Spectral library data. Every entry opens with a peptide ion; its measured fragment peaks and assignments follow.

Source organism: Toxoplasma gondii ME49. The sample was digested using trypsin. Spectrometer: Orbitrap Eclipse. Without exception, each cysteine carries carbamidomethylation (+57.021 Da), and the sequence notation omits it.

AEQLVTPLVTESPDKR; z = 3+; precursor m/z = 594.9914
101.071  231 "Imm-Q" | 102.055  134 "Imm-E" | 110.071  191 | 120.081  365 | 129.102  154 | 136.075  249 | 155.082  171 | 171.113  210 | 173.091  696 "a2" | 173.128  287 |
175.120  272 "y1" | 177.331  169 | 181.521  336 | 183.150  305 | 201.087  424 "b2" | 214.154  255 | 240.101  229 "internal EQ-H2O" | 258.110  176 "internal EQ" | 274.188  215 | 303.216  663 "y2" |
329.145  363 "b3" | 571.316  999 "y10^2" | 621.841  417 "y11^2" | 622.342  434 "y11^2 M+1" | 659.356  224 | 731.379  211 | 732.382  242 | 822.415  310 | 832.421  920 "y7" | 888.458  284 |
931.487  538 "y8" | 989.532  309 | 1004.577  247 | 1141.628  571 "y10"
Confidence: very strong

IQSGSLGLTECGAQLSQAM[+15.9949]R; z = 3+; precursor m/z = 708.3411
129.065  96 | 129.102  191 | 131.118  129 | 175.119  209 "y1" | 216.098  214 | 225.121  110 "b2-NH3" | 231.099  117 | 239.151  98 | 240.135  132 | 242.150  472 "b2" |
289.096  155 "internal CGA" | 311.172  122 "b3-H2O" | 327.168  111 | 329.190  130 | 393.192  184 "y3" | 416.211  118 "y7-H2O^2" | 417.156  109 "internal CGAQ" | 457.253  152 "y4-CH4SO" | 521.251  172 "y4" | 544.285  521 "y5-CH4SO" |
557.284  109 | 607.319  104 | 608.284  999 "y5" | 614.326  275 | 643.339  101 "b7" | 657.368  390 "y6-CH4SO" | 699.388  193 | 699.878  385 | 703.381  319 | 704.385  453 |
721.369  589 "y6" | 722.361  152 | 738.414  107 "b8-H2O" | 756.431  128 "b8" | 768.399  103 | 772.404  116 | 784.429  272 | 785.424  324 "y7-CH4SO" | 786.440  130 | 816.472  133 |
817.463  202 | 818.473  367 | 832.405  122 "y7-NH3" | 849.427  351 "y7" | 856.463  118 "y8-CH4SO" | 913.487  375 "y9-CH4SO" | 918.432  105 | 920.472  189 "y8" | 961.463  110 | 977.488  299 "y9" |
986.530  97 "b10" | 992.494  179 | 1045.608  191 | 1046.591  191 | 1060.548  151 | 1061.569  97 | 1073.526  199 "y10-CH4SO" | 1105.573  155 | 1137.520  269 "y10" | 1160.623  200 |
1185.571  99 "b12-H2O" | 1202.561  109 "y11-CH4SO" | 1303.622  106 | 1581.594  114
Confidence: strong

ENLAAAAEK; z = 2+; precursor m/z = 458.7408
84.044  161 "Imm-E-H2O" | 84.081  220 "Imm-K-NH3" | 86.096  701 "Imm-L/I" | 101.071  184 | 102.055  146 "a1" | 110.071  91 | 129.066  79 | 129.102  279 "y1-H2O" | 130.086  99 "y1-NH3" | 136.076  51 |
143.082  94 | 147.113  218 "y1" | 157.134  53 | 158.060  74 | 159.092  929 | 175.119  277 | 181.060  59 | 181.521  54 | 185.129  60 | 187.087  112 |
199.072  76 | 201.087  81 | 209.056  67 | 214.119  131 "internal AAA" | 216.100  83 "a2" | 226.083  304 "b2-H2O" | 227.066  58 "b2-NH3" | 240.134  68 | 244.093  227 "b2" | 258.146  151 "y2-H2O" |
272.125  61 "internal AAE" | 276.156  180 "y2" | 285.154  58 "internal AAAA" | 288.134  67 | 294.145  318 | 299.101  54 | 303.215  50 | 311.172  185 | 315.142  55 | 316.130  97 |
339.167  264 "b3-H2O" | 343.163  99 "internal AAAE" | 347.193  299 "y3" | 365.183  104 | 372.214  94 | 383.194  69 | 386.211  269 | 394.725  354 | 402.284  153 | 410.204  119 "b4-H2O" |
418.230  308 "y4" | 430.243  127 | 441.234  51 | 473.320  645 | 489.267  762 "y5" | 557.295  59 | 560.304  715 "y6" | 584.350  53 | 602.362  999 | 614.359  115 |
673.386  329 "y7" | 675.377  101 | 787.435  64 "y8" | 788.441  399
Confidence: very strong

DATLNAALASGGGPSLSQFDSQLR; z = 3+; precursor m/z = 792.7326
116.070  47 | 120.081  179 "Imm-F" | 129.102  118 | 136.076  119 | 155.082  47 "internal GP" | 157.097  64 | 159.076  56 "a2" | 169.135  54 | 173.129  68 "internal SL-CO" | 175.119  138 "y1" |
186.087  75 "internal NA" | 187.072  74 "b2" | 195.075  51 | 201.124  86 "internal SL" | 211.145  60 | 261.158  78 | 270.108  125 "b3-H2O" | 281.539  57 | 283.146  68 | 288.121  137 "b3" |
288.202  99 "y2" | 298.178  75 "internal PSL" | 311.138  75 | 325.183  57 | 438.223  67 "y7-H2O^2" | 503.294  218 "y4" | 515.249  74 "b5" | 618.320  189 "y5" | 630.323  100 "y11-H2O^2" | 639.326  231 "y11^2" |
640.298  64 "b7-NH3" | 752.388  108 "b8-H2O" | 753.377  83 "b8-NH3" | 765.394  408 "y6" | 796.941  83 | 824.414  71 "b9-NH3" | 846.475  89 | 893.451  303 "y7" | 926.556  85 | 962.456  80 |
963.470  94 | 980.482  999 "y8" | 1093.563  169 "y9" | 1176.508  88 | 1177.542  74 | 1178.526  83 | 1180.599  84 "y10" | 1277.647  220 "y11" | 1448.720  82 "y14" | 1535.749  92 "y15"
Confidence: very strong